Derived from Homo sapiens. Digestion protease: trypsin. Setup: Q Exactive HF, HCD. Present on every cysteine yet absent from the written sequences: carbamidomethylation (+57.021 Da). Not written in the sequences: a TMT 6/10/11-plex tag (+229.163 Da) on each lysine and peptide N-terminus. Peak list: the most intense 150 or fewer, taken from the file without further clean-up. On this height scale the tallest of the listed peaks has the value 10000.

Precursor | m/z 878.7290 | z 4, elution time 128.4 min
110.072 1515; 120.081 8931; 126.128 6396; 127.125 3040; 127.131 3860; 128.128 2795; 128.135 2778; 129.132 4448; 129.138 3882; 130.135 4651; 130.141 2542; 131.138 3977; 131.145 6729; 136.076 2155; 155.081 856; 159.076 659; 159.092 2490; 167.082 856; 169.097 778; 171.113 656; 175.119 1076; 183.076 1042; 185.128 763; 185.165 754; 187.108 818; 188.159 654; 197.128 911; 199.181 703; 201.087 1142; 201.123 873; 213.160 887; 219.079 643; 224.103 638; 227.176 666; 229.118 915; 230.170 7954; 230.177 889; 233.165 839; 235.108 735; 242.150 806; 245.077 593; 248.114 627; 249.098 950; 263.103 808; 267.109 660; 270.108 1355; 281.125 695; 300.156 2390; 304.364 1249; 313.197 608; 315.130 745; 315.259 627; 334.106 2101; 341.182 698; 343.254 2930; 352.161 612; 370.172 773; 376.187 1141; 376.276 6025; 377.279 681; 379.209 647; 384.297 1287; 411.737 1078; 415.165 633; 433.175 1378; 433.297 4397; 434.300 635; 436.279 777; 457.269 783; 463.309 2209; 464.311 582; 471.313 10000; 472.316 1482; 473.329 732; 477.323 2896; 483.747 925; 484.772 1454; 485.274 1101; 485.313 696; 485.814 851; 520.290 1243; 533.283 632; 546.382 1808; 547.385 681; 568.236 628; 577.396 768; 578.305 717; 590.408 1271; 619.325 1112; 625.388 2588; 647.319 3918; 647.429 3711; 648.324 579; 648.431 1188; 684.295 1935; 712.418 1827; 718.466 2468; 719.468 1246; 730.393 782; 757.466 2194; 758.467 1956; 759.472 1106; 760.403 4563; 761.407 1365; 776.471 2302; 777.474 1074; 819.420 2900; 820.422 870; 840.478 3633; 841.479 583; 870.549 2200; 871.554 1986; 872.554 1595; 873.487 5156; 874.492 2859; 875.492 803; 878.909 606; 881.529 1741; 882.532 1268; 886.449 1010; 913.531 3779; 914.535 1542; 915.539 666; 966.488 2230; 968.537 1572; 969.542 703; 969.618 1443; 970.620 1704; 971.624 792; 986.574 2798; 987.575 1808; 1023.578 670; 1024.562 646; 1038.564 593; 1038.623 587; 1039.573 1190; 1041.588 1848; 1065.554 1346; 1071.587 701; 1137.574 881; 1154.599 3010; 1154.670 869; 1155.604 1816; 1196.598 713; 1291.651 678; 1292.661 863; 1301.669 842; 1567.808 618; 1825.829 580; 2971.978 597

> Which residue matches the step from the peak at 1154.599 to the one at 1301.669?
Peak-to-peak difference 147.070; matches phenylalanine (F), residue mass 147.068.

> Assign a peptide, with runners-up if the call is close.
IQPGSQQADFLDALIVSMDVIQHETIGK
Match probability: 99%
Next best: n/a

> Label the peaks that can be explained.
376.276 = y1; 433.297 = y2; 546.382 = y3; 647.429 = y4; 776.471 = y5; 913.531 = y6; 457.269 = y6²⁺; 1041.588 = y7; 1154.670 = y8; 343.254 = b1; 471.313 = b2; 625.388 = b4; 712.418 = b5; 840.478 = b6; 968.537 = b7; 1039.573 = b8; 1154.599 = b9; 1301.669 = b10; 1023.578 = y7-H2O; 1024.562 = y7-NH3; 1137.574 = b9-NH3; 315.259 = a1; 300.156 = internal-LDA; 315.130 = internal-QAD; 334.106 = internal-SMD; 370.172 = internal-QPGS; 376.187 = internal-DFL; 379.209 = internal-IQH; 433.175 = internal-VSMD; 110.072 = H immonium; 120.081 = F immonium; 230.170 = intact tag; 126.128 = reporter; 127.125 = reporter; 127.131 = reporter; 128.128 = reporter; 128.135 = reporter; 129.132 = reporter; 129.138 = reporter; 130.135 = reporter; 130.141 = reporter; 131.138 = reporter; 131.145 = reporter; 377.279 = y1 M+1; 434.300 = y2 M+1; 472.316 = b2 M+1; 547.385 = y3 M+1; 648.431 = y4 M+1; 777.474 = y5 M+1; 841.479 = b6 M+1; 914.535 = y6 M+1; 915.539 = y6 M+2; 969.542 = b7 M+1; 1155.604 = b9 M+1

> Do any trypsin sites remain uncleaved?
No missed sites.

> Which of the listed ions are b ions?
b1, b2, b4, b5, b6, b7, b8, b9 and b10.